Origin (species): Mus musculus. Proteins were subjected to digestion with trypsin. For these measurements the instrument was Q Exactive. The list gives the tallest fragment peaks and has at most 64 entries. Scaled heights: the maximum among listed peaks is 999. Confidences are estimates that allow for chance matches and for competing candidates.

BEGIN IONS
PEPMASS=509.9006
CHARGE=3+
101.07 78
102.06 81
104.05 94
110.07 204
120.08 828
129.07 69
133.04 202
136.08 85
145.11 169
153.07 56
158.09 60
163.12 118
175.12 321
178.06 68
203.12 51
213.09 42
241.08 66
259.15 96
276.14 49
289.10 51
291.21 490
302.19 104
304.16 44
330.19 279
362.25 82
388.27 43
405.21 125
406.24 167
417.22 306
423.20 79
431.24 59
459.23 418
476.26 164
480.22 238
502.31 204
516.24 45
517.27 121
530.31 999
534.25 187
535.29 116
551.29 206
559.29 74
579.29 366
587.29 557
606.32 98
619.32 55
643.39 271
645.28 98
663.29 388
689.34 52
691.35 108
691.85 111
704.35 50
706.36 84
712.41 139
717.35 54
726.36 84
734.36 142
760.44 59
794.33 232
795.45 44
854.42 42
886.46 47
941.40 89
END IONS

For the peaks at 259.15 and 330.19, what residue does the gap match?
Observed 71.04, residue mass 71.04, matched to alanine (A).

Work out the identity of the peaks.
immonium Q: 101.07
immonium E: 102.06
immonium M: 104.05
immonium F: 120.08
cleaved tag: 145.11
y1-NH3: 158.09
y1: 175.12
b2: 259.15
a3: 302.19
y2: 304.16
b3: 330.19
y3: 405.21
a4: 431.24
b4: 459.23
y4-H2O: 516.24
y4: 534.25
a5: 559.29
b5: 587.29
y5-H2O: 645.28
y5: 663.29
a6: 706.36
b6: 734.36
y6: 794.33
y7: 941.40

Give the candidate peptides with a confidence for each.
[iTRAQ4plex]-GGAEQFMEETER
How sure: almost certain, 99%
Other possibilities: none

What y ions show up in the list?
y1, y2, y3, y4, y5, y6 and y7.